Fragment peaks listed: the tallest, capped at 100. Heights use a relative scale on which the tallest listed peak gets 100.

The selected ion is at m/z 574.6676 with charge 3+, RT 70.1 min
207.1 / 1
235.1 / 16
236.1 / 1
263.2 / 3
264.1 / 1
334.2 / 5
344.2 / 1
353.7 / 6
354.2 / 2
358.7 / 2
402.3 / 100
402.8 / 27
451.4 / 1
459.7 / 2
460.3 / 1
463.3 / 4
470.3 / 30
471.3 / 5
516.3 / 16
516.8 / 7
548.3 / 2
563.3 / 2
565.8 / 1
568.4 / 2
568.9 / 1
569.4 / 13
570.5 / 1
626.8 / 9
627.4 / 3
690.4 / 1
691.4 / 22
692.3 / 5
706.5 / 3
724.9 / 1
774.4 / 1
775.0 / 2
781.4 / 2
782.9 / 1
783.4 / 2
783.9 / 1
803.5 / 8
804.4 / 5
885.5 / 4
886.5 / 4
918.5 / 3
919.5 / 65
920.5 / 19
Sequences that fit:
1. [TMTpro]-SAIDLDPHVPVVR | 0.99
Theoretical neutral mass: 1720.9797 Da; Explained intensity: 75%; Backbone bonds with an ion: 7 of 12; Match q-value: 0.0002; Source protein: ATP/GTP-binding protein (KY5_7163, A0A291QKF9); Measured neutral mass: 1720.981 Da; Stretches of unproven order: S1-A2, I3-D4, P10-R13
Assignments: 470.3 -> y4, 569.4 -> y5, 706.5 -> y6, 353.7 -> y6(2+), 803.5 -> y7, 402.3 -> y7(2+), 918.5 -> y8, 516.3 -> y9(2+), 463.3 -> b2, 691.4 -> b4, 919.5 -> b6, 626.8 -> b9(2+), 471.3 -> y4 iso1, 570.5 -> y5 iso1, 692.3 -> b4 iso1, 920.5 -> b6 iso1

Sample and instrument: The sample was obtained from Streptomyces formicae. Recorded for this sample: material: whole-cell biomass; medium: SFM agar; time: 5 days growth. The enzyme used for digestion was trypsin. Fragmentation by CID; spectra measured on Orbitrap Eclipse. MS2 resolution: low (0.5 m/z tolerance).